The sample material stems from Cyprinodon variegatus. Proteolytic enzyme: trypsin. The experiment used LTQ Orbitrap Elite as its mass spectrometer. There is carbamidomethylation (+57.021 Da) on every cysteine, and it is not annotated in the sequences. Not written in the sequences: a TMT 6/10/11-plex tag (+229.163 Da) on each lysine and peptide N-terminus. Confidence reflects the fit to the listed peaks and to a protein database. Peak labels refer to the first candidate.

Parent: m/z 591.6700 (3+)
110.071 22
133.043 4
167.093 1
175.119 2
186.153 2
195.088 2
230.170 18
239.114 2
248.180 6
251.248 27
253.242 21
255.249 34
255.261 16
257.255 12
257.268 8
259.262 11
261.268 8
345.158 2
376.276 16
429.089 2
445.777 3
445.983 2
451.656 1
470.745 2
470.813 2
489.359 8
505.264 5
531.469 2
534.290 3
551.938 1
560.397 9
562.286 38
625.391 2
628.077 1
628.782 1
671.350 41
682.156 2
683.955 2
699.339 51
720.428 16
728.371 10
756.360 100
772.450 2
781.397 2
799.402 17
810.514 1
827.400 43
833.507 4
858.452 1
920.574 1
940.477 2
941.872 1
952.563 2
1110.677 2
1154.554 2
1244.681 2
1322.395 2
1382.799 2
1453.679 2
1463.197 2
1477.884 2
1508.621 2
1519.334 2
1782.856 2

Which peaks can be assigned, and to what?
376.276 y1
489.359 y2
560.397 y3
720.428 y4
833.507 y5
505.264 b3
562.286 b4
699.339 b5
756.360 b6
827.400 b7
940.477 b8
470.745 b8(2+)
534.290 a4
671.350 a5
728.371 a6
799.402 a7
167.093 int(GH-28)
195.088 int(GH)
345.158 int(ICA)
110.071 imm H
133.043 imm C(cam)
230.170 cleaved tag

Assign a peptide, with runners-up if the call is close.
SMGGHGALICALK 99%

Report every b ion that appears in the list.
b3, b4, b5, b6, b7 and b8.